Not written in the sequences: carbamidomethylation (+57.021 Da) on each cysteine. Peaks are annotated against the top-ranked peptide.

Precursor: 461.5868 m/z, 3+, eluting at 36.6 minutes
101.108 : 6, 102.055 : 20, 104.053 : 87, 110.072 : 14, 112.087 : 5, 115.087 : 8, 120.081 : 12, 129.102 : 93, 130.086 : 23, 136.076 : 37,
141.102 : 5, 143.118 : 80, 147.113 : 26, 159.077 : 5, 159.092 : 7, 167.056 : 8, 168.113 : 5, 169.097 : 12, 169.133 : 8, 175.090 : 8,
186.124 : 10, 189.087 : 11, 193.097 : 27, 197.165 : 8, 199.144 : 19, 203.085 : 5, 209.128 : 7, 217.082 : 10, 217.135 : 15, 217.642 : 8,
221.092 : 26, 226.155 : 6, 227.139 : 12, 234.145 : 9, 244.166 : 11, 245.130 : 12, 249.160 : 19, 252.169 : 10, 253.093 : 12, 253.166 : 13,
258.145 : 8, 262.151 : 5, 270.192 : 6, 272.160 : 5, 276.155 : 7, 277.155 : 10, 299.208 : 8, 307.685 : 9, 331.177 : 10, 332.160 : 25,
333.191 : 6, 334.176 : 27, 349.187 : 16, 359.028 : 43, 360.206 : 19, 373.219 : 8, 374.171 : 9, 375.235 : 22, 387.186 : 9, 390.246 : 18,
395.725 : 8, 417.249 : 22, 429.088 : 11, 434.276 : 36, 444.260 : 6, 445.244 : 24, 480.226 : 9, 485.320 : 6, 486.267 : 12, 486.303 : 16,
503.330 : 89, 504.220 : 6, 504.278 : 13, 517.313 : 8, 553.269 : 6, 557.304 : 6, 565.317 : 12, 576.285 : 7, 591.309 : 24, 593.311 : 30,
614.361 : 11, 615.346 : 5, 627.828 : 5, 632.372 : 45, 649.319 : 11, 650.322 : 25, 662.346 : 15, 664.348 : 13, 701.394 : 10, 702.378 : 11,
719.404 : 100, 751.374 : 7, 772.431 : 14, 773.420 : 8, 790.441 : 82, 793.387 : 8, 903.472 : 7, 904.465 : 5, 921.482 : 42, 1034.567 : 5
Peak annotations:
147.113 y1 +K
234.145 y2 +S
390.246 y3 +R
503.330 y4 +L
252.169 y4++
632.372 y5 +E
719.404 y6 +S
360.206 y6++
790.441 y7 +A
395.725 y7++
921.482 y8 +M
1034.567 y9 +I
627.828 y11++ +GY
186.124 b2 +KG
349.187 b3 +Y
593.311 b5 +IM
664.348 b6 +A
751.374 b7 +S
129.102 y1-H2O
130.086 y1-NH3
373.219 y3-NH3
485.320 y4-H2O
486.303 y4-NH3
614.361 y5-H2O
615.346 y5-NH3
307.685 y5-H2O++
701.394 y6-H2O
702.378 y6-NH3
772.431 y7-H2O
773.420 y7-NH3
903.472 y8-H2O
168.113 b2-H2O
169.097 b2-NH3
331.177 b3-H2O
332.160 b3-NH3
444.260 b4-H2O
445.244 b4-NH3
576.285 b5-NH3
101.108 a1
565.317 a5
159.077 internal-AS
175.090 internal-MA-CO
189.087 internal-SE-CO
193.097 internal-GY-CO
203.085 internal-MA
217.082 internal-SE
217.135 internal-IM-CO
221.092 internal-GY
245.130 internal-IM
249.160 internal-YI-CO
270.192 internal-LR
277.155 internal-YI
334.176 internal-GYI
486.267 internal-SELR
102.055 imm(E)
104.053 imm(M)
112.087 imm(R-NH3)
136.076 imm(Y)
Plausible peptides: {"KGYIMASELRSK": 0.99}
Calculated mass: 1381.7388 Da
Share of listed intensity explained: 68%
Bonds covered: 11 of 11
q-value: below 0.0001
Precursor neutral mass: 1381.739 Da
Stretches of unproven order: none

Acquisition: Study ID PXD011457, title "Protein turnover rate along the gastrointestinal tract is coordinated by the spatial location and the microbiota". The biological material was derived from Mus musculus. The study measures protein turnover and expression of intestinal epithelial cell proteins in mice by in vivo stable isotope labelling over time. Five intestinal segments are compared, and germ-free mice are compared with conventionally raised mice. Protease for the digest: trypsin. The fragmentation method was HCD.